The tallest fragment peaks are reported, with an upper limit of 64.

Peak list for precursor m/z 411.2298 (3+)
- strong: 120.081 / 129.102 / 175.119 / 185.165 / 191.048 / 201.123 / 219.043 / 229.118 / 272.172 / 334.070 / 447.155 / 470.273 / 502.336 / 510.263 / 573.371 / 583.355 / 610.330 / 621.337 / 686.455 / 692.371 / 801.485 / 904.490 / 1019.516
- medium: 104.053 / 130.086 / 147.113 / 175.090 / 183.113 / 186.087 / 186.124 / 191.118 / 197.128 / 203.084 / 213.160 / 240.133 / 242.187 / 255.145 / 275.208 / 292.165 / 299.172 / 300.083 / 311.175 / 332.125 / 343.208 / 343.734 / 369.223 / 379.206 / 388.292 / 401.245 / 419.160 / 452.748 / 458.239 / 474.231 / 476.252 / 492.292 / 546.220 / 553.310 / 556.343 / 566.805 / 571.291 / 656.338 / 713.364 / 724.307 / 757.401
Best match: VLDCDIANLKK [very strong]
Mods: none; Chemical formula: C53H94N14O17S; Intensity explained: 46%; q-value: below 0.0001; Protein: Phosphoribosylformylglycinamidine synthase subunit PurL (purL, B2UP02); Protein's organism: Akkermansia muciniphila
Peaks accounted for:
147.113 → y1
275.208 → y2
388.292 → y3
502.336 → y4
573.371 → y5
686.455 → y6
343.734 → y6++
801.485 → y7
401.245 → y7++
904.490 → y8
452.748 → y8++
1019.516 → y9
510.263 → y9++
566.805 → y10++
213.160 → b2
546.220 → b5
129.102 → y1-H2O
130.086 → y1-NH3
556.343 → y5-NH3
185.165 → a2
299.172 → IAN internal
334.070 → DCD internal
447.155 → LDCD internal
Likely co-fragmented peptide: MAELGFR, charge 2, m/z 412.21; its peaks: y1 175.119, b2 203.084, b3 332.125, y3 379.206, y4 492.292, y5 621.337, y6 692.371

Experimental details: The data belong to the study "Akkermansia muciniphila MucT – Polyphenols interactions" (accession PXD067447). The sample comes from Akkermansia muciniphila ATCC BAA-835. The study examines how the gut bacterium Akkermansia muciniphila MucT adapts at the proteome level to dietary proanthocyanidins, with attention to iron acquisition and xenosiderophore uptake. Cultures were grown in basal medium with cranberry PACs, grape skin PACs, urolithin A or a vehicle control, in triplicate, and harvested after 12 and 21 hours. Digestion enzyme: trypsin. Fragmentation by HCD; spectra measured on Orbitrap Exploris 480.